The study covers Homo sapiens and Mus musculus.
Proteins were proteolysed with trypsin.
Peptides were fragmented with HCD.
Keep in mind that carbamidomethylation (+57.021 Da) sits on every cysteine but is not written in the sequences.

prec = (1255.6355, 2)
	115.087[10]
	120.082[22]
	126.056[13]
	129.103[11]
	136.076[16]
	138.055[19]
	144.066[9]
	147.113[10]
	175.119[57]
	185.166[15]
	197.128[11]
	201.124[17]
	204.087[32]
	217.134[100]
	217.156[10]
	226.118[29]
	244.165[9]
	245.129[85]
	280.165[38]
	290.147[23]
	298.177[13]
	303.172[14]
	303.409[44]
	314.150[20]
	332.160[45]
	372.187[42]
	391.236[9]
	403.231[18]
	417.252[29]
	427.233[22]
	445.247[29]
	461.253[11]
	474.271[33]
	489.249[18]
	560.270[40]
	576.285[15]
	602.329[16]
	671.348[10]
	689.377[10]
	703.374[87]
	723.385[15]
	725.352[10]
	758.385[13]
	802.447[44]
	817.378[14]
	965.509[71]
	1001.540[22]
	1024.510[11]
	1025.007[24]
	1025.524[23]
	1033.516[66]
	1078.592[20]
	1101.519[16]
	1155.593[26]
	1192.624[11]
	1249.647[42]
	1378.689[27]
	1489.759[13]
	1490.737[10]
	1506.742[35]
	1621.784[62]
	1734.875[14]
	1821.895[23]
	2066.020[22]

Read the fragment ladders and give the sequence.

The precursor m/z of 1255.6355 at charge 2+ translates to a neutral mass of 2509.256 Da.

y ladder as read from the C-terminus, with water plus a proton (19.018) as the base:
y1 175.119: +156.101 = R
y2 290.147: +115.028 = D
y3 403.231: +113.084 = L/I
y4 474.271: +71.040 = A
y5 602.329: +128.058 = Q
y6 703.374: +101.045 = T
y7 802.447: +99.073 = V
y8 965.509: +163.062 = Y
y9 1078.592: +113.083 = L/I
y10 1192.624: +114.032 = N
y11 1249.647: +57.023 = G
y12 1378.689: +129.042 = E
y13 1506.742: +128.053 = Q
y14 1621.784: +115.042 = D
y15 1734.875: +113.091 = L/I
y16 1821.895: +87.020 = S
y18 2066.020: +244.125 = a gap that fits F + P, or L/I + M (order open)
From the final y ion to the whole peptide (MH+): 444.24 = a gap, left open

b ions in order from the N-terminus, measured from a proton (1.007):
b2 201.124: +200.117 = a gap that fits L/I + S, or T + V (order open)
b3 298.177: +97.053 = P
b4 445.247: +147.070 = F
b6 689.377: +244.130 = a gap that fits F + P, or L/I + M (order open)

Sequence with mass gaps: {200.117}PF{244.130}SLDQEGNLYVTQALDR. Any L could be I.

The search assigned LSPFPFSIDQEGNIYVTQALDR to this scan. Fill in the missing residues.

Gap 200.117 -> LS (200.116)
Gap 244.130 -> PF (244.121)
Calculated mass 2509.249 Da; observed 2509.256 Da.

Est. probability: 99%
Fragment assignments: 175.119: y1, 290.147: y2, 403.231: y3, 474.271: y4, 602.329: y5, 703.374: y6, 802.447: y7, 965.509: y8, 1078.592: y9, 1192.624: y10, 1249.647: y11, 1378.689: y12, 1506.742: y13, 1621.784: y14, 1734.875: y15, 1821.895: y16, 2066.020: y18, 1033.516: y18^2, 1155.593: y20^2, 201.124: b2, 298.177: b3, 445.247: b4, 689.377: b6, 1024.510: y18-H2O^2, 1025.007: y18-NH3^2, 280.165: b3-H2O, 427.233: b4-H2O, 671.348: b6-H2O, 758.385: b7-H2O, 417.252: a4, 217.134: int. PF-CO, 245.129: int. PF, 314.150: int. SPF-H2O, 332.160: int. SPF, 489.249: int. PFPF, 560.270: int. PFSID, 576.285: int. PFPFS, 120.082: imm. F, 136.076: imm. Y